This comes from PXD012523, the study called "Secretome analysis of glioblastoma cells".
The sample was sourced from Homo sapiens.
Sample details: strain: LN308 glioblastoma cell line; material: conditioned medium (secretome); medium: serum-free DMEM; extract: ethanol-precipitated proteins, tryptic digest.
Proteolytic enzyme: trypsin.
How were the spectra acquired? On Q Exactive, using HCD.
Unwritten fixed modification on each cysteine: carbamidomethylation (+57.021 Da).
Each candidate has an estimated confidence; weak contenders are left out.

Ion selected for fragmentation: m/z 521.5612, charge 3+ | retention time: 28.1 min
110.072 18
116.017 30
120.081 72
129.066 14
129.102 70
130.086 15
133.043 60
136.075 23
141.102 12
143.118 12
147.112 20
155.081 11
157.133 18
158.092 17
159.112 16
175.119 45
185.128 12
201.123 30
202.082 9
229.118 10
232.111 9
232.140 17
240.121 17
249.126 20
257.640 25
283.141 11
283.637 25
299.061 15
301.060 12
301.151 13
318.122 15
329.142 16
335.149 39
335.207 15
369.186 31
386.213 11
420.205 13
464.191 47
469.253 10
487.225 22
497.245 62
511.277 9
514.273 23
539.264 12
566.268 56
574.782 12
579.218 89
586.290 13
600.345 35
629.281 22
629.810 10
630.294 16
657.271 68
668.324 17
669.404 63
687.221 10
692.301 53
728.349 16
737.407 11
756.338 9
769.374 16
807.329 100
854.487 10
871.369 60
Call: (+26.02)-RGEQCVDIDECR (confidence 0.85)
Bonds covered: 9 of 11; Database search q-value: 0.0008; From protein: Isoform 5 of EGF-containing fibulin-like extracellular matrix protein 1 (EFEMP1, Q12805-5); Protein positions: 150-161; Organism: Homo sapiens
Annotated peaks: 133.043 C(cam) immonium; 158.092 y1-NH3; 175.119 y1; 201.123 internal-DI-CO; 229.118 internal-DI; 240.121 b4-H2O++; 249.126 b4++; 318.122 y2-NH3; 329.142 b5++; 335.149 y2; 369.186 b3; 464.191 y3; 469.253 a4; 497.245 b4; 579.218 y4; 629.281 a5; 657.271 b5; 692.301 y5; 728.349 a6; 756.338 b6; 807.329 y6; 871.369 b7